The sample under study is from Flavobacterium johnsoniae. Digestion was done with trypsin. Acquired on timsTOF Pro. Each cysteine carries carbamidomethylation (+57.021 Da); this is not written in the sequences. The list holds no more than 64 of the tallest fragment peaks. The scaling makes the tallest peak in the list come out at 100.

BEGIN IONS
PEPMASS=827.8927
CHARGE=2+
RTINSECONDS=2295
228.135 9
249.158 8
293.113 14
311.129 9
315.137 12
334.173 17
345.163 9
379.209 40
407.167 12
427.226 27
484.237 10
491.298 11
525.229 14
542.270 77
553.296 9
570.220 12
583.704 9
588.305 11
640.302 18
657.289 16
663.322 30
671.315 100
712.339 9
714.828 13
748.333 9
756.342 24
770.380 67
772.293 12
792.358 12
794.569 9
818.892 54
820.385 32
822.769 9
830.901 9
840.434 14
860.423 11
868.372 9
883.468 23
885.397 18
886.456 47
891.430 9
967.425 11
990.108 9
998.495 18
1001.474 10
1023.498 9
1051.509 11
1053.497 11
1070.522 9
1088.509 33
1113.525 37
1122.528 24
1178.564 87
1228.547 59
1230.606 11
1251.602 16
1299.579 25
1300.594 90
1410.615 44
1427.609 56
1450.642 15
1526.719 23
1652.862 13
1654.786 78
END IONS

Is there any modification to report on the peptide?
No.

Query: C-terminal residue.
The residue is arginine (R).

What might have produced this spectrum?
GAVQADDDLVEYGFR [secure]

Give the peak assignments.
{"b3": 228.14, "internal EY": 293.11, "y3": 379.21, "b5": 427.23, "b6-17": 525.23, "y4": 542.27, "b7": 657.29, "y5": 671.32, "y6": 770.38, "prec-18^2": 818.89, "b9-17": 868.37, "y7": 883.47, "b9": 885.40, "b10-17": 967.43, "y8": 998.50, "b11": 1113.53, "y10": 1228.55, "y11": 1299.58, "y12-17": 1410.62, "y13": 1526.72}

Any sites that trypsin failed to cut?
None were missed.

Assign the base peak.
m/z 671.315 is identified as y5, representing the last 5 residues (EYGFR), charge 1+.

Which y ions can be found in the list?
y3, y4, y5, y6, y7, y8, y10, y11 and y13.